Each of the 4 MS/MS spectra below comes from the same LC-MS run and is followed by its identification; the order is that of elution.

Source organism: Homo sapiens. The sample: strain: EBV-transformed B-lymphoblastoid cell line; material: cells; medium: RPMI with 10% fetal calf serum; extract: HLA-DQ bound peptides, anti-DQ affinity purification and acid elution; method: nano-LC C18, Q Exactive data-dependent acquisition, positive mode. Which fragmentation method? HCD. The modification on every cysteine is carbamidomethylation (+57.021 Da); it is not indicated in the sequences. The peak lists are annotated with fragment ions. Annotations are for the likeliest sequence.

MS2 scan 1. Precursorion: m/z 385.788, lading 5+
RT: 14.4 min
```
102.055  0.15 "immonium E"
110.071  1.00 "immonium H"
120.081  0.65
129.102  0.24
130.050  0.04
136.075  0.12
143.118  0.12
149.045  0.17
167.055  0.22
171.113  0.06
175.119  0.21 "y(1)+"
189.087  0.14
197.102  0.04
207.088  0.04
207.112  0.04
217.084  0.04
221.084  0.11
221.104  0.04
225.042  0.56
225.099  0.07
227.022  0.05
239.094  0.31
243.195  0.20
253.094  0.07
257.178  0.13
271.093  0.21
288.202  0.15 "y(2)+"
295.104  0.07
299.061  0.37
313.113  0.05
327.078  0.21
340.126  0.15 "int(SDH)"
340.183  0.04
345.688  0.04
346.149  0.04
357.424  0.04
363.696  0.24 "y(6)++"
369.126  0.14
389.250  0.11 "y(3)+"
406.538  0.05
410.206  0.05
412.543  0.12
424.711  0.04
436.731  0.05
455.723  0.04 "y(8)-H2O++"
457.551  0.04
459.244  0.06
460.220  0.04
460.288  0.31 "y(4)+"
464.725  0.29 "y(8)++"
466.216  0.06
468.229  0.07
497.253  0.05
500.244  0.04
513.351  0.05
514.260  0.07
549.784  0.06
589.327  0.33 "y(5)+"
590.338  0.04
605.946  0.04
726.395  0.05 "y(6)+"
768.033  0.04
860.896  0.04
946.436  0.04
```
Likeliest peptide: [Acetyl]-THMTHHPISDHEATLR
Confidence in the match: 90%
Monoisotopic mass: 1923.9010 Da

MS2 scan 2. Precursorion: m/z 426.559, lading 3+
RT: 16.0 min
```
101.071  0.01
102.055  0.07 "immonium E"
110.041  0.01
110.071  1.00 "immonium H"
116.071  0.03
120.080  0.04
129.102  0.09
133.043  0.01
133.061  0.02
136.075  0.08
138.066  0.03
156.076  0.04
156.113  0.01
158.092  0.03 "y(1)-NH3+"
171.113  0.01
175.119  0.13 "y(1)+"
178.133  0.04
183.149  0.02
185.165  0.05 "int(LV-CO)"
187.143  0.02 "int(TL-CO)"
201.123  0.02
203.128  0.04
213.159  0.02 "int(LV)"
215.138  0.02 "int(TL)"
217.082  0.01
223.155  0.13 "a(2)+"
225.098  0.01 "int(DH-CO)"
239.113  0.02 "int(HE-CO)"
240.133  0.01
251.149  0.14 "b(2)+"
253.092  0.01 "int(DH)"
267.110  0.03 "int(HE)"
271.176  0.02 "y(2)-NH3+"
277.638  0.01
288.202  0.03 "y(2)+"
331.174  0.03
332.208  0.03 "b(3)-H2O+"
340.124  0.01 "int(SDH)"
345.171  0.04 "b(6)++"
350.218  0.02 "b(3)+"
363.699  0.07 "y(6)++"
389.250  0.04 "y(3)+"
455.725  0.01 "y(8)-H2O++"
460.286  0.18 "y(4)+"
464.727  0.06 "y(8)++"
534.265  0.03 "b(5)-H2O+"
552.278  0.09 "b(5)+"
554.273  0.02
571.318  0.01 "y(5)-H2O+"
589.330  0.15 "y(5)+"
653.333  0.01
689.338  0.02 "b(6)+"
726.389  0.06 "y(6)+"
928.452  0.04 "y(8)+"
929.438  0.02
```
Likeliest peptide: HLVSDHEATLR
Confidence in the match: 99%
Monoisotopic mass: 1276.6524 Da

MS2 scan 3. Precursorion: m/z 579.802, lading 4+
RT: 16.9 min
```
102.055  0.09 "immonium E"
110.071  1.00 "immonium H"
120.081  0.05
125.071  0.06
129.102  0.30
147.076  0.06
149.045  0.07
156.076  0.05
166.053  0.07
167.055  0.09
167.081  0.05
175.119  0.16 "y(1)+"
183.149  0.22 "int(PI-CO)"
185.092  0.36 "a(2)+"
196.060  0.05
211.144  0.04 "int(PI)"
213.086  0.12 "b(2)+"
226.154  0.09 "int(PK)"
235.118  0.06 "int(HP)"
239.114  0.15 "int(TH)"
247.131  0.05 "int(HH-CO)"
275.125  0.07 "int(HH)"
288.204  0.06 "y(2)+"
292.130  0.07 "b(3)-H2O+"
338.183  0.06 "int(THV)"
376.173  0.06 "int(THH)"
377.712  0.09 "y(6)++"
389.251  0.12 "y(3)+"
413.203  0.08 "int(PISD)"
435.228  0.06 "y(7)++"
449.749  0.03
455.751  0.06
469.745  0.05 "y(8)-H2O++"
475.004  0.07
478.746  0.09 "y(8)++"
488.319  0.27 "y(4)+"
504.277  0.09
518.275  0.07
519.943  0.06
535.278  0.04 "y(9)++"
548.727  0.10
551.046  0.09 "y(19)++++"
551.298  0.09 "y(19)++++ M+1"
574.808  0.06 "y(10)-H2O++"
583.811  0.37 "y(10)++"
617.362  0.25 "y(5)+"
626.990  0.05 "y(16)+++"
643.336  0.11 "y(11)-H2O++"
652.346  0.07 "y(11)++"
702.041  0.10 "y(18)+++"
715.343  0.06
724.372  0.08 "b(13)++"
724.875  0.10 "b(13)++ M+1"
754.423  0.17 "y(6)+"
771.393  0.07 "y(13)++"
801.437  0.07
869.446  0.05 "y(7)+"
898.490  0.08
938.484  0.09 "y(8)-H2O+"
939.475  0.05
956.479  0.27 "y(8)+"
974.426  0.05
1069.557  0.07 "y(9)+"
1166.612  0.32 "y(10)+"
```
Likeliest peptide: DPPKTHVTHHPISDHEVTLR
Confidence in the match: 99%
Monoisotopic mass: 2315.1771 Da

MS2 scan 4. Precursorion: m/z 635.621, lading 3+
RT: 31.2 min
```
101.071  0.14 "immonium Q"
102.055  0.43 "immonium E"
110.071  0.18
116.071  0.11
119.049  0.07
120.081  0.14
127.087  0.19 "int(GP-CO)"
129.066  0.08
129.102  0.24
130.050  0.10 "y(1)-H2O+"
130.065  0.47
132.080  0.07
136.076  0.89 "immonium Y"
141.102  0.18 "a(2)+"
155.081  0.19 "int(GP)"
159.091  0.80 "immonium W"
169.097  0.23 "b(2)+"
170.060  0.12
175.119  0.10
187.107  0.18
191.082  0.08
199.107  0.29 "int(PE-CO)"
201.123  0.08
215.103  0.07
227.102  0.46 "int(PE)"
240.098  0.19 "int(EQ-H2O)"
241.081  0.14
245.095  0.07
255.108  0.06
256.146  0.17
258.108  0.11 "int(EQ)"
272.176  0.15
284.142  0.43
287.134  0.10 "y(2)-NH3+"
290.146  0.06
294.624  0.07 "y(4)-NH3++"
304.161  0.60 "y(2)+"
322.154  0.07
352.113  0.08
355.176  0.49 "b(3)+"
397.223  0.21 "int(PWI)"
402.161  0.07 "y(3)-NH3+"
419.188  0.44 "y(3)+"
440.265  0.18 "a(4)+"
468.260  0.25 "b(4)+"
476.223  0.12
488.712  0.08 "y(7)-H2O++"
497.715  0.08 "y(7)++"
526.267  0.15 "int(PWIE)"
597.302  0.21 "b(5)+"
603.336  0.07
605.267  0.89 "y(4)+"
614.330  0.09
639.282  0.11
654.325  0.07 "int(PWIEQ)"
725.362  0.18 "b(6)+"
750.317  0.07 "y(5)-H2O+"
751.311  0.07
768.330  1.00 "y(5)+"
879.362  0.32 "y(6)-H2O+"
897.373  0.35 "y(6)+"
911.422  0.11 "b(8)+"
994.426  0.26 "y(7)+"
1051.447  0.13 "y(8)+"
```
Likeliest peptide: APWIEQEGPEYWDRE
Confidence in the match: 99%
Monoisotopic mass: 1903.8377 Da